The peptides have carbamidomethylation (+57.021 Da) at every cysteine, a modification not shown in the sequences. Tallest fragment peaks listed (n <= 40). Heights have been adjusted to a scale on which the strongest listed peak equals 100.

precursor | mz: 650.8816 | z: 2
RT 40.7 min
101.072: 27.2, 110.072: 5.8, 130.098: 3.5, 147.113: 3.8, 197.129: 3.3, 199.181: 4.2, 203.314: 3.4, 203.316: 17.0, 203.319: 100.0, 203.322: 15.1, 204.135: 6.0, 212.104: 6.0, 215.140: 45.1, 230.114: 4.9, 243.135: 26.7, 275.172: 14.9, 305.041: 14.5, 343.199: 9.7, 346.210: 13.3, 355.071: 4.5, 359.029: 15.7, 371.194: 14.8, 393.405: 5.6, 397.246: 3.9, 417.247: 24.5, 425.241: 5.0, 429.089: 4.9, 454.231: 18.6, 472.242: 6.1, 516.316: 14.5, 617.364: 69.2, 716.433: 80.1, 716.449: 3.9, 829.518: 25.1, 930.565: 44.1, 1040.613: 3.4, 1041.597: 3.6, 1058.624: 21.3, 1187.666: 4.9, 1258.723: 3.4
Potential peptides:
* IEQTLVTVAAAGK 0.99
Modified residues: none
Elemental formula: C57H101N15O19
Precursor mass error: +6.8 ppm
Matched intensity: 70%
Cleavages seen: 12 of 12
Protein's organism: Homo sapiens
Measured neutral mass: 1299.749 Da
Annotation: {"101.072": "imm Q", "147.113": "y1", "204.135": "y2", "212.104": "internal QT-H2O", "215.140": "a2", "230.114": "internal QT", "243.135": "b2", "275.172": "y3", "343.199": "a3", "346.210": "y4", "371.194": "b3", "417.247": "y5", "454.231": "b4-H2O", "472.242": "b4", "516.316": "y6", "617.364": "y7", "716.433": "y8", "829.518": "y9", "930.565": "y10", "1040.613": "y11-H2O", "1041.597": "y11-NH3", "1058.624": "y11", "1187.666": "y12"}

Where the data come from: Sample source (organism): Homo sapiens. Sample details: strain: U2OS; material: cells; method: Q Exactive HF; fraction: F6. Which fragmentation method? HCD.